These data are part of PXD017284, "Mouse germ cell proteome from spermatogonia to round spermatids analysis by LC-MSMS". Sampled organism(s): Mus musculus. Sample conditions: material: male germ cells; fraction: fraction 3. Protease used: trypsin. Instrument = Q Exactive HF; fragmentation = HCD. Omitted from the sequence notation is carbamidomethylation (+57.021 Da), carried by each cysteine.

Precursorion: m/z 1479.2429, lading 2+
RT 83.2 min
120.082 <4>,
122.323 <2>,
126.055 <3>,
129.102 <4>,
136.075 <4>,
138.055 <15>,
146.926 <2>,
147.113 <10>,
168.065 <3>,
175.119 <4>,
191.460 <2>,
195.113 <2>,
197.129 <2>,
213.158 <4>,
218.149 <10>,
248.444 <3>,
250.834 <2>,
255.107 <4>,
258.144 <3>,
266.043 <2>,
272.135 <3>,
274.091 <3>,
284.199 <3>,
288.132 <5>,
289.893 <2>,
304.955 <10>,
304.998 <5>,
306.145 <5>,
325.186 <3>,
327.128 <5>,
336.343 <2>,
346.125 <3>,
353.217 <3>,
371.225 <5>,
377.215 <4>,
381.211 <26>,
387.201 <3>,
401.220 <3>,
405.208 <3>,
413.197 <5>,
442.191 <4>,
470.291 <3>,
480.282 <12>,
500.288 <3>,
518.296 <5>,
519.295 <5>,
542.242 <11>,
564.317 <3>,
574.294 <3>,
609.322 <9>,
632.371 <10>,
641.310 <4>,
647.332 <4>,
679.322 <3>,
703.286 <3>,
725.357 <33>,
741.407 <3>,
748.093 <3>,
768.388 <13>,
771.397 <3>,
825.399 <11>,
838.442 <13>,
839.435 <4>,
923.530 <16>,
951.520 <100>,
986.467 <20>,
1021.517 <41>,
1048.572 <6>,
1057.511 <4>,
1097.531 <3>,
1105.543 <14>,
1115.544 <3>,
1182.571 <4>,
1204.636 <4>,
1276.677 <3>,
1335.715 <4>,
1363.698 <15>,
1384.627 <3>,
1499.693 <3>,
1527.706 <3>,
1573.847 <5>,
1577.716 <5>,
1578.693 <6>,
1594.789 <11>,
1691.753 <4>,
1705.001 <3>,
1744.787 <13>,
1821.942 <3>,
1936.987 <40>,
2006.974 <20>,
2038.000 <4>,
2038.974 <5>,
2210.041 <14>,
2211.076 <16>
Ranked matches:
- DRPAAVDLLPPMSPLTFDPVSEEVYAK (very high)
Modifications: none | Formula: C134H209N31O42S | Monoisotopic mass: 2956.4892 Da | Precursor mass error: -6.1 ppm | Bond coverage: 16 of 26 | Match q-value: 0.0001 | Neutral mass: 2956.471 Da
Peak labels: 951.520: b9; 1021.517: y9; 1936.987: b18; 725.357: b7; 381.211: y3; 2006.974: y18; 923.530: a9; 1363.698: b13; 838.442: b8; 480.282: y4; 825.399: y7; 542.242: PVSEE internal; 1594.789: y14; 218.149: y2; 147.113: y1; 609.322: y5; 1048.572: b10; 1573.847: b15; 129.102: y1-H2O; 120.082: Imm-F; 136.075: Imm-Y; 255.107: b2-NH3; 641.310: PVSEEV internal; 1821.942: b17; 1276.677: b12; 346.125: SEE internal; 272.135: b2; 197.129: PV internal; 195.113: PP internal